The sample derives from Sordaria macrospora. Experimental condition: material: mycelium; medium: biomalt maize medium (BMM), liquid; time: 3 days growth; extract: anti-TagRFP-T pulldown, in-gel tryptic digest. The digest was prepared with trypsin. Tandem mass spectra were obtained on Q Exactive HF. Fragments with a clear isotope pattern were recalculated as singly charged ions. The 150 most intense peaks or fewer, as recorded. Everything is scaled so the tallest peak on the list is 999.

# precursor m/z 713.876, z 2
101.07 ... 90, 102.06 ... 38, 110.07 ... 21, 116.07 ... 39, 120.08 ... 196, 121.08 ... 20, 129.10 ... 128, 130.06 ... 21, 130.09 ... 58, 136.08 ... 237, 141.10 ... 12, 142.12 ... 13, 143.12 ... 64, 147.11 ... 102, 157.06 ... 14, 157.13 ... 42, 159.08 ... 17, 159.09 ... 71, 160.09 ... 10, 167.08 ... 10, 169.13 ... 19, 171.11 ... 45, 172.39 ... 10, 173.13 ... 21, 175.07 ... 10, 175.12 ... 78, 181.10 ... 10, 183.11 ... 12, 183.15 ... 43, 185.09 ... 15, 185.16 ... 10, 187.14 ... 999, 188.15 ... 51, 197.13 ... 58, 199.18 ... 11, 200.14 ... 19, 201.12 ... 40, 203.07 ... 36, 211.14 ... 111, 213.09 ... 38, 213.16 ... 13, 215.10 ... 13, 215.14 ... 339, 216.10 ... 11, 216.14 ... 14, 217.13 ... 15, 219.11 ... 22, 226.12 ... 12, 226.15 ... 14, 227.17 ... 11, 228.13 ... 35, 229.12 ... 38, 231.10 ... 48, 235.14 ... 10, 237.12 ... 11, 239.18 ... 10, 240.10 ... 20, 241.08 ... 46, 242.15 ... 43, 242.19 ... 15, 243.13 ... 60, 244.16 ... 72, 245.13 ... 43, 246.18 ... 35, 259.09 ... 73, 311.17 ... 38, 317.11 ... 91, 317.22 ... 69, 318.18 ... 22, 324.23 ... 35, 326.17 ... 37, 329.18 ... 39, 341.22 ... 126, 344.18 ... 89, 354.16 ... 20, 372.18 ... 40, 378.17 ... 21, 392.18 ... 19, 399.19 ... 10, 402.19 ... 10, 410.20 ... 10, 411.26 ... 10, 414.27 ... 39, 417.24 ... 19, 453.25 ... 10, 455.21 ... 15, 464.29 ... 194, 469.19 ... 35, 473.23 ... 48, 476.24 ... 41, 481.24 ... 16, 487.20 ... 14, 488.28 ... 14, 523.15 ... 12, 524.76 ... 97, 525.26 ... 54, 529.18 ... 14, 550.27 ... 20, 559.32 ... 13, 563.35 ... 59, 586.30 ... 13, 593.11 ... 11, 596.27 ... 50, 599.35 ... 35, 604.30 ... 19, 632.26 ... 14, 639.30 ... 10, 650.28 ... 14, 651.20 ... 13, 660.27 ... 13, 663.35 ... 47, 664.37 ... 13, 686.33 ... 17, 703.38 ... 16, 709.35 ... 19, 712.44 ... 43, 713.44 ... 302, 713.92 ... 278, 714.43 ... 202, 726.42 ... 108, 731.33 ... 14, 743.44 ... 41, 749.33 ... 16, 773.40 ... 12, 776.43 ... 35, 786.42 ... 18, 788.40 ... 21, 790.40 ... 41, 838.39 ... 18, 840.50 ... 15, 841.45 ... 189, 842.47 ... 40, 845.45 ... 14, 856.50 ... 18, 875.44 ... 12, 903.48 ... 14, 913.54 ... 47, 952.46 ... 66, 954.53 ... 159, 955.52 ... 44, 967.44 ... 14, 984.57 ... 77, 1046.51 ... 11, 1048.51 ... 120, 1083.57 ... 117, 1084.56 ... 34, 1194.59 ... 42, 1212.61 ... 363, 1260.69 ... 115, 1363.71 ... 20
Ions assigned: 102.06 [imm(E)], 120.08 [imm(F)], 121.08 [imm(F) isotope], 129.10 [y1-H2O], 130.09 [y1-NH3], 136.08 [imm(Y)], 143.12 [internal-AV-CO], 147.11 [y1], 171.11 [internal-AV], 187.14 [a2], 188.15 [a2 isotope], 197.13 [b2-H2O], 201.12 [internal-LD-CO], 215.14 [b2], 216.14 [b2 isotope], 219.11 [internal-FA], 229.12 [internal-LD], 231.10 [internal-EE-CO], 241.08 [internal-EE-H2O], 243.13 [internal-LE], 246.18 [y2], 259.09 [internal-EE], 317.22 [y3], 318.18 [internal-VFA], 326.17 [b3-H2O], 344.18 [b3], 354.16 [internal-LEE-H2O], 372.18 [internal-LEE], 378.17 [internal-DYV], 392.18 [internal-LDY], 455.21 [b4-H2O], 464.29 [y4], 473.23 [b4], 481.24 [internal-YVFA], 487.20 [internal-EELD], 563.35 [y5], 663.35 [y11++], 726.42 [y6], 841.45 [y7], 954.53 [y8], 1083.57 [y9], 1194.59 [y10-H2O], 1212.61 [y10]
Best candidate: TLEELDYVFAVK [secure, 99%]
PTMs: none; Theoretical neutral mass: 1425.7391 Da; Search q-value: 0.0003; Protein match: Major facilitator superfamily (MFS) profile domain-containing protein (SMACR_08653, A0A8S8ZLE2); Protein positions: 562-573; Taxon: Sordaria macrospora; Neutral mass: 1425.737 Da; Stretches of unproven order: none